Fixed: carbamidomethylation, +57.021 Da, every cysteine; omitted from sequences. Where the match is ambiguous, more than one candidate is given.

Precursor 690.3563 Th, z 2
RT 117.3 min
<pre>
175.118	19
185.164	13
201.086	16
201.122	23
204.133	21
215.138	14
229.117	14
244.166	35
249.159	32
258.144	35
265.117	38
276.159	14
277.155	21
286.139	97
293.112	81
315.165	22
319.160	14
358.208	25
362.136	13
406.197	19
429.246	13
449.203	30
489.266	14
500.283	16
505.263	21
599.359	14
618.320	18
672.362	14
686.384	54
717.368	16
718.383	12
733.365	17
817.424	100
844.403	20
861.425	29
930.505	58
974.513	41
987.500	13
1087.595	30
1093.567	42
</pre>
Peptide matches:
- YEILQDISVDGK	99%
Modified residues: none
Backbone bonds with an ion: 7 of 11
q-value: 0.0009
Protein match: Uncharacterized lipoprotein aq_1262 (aq_1262, O67301)
Precursor neutral mass: 1378.698 Da
Residues the ladder does not order: Y1-E2, D6-I7, S8-V9, G11-K12
Labelled peaks: 293.11 is b(2), 974.51 is y(9), 265.12 is a(2), 1087.60 is y(10), 861.43 is y(8), 204.13 is y(2), 505.26 is y(5), 844.40 is y(8)-17, 406.20 is b(3), 733.37 is y(7), 319.16 is y(3)

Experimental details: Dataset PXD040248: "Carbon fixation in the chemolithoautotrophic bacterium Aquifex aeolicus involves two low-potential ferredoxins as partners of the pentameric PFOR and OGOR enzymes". The sample was taken from Aquifex aeolicus. The peptides come from proteins digested with trypsin. The fragmentation method was HCD, and the measurements were made on Q Exactive.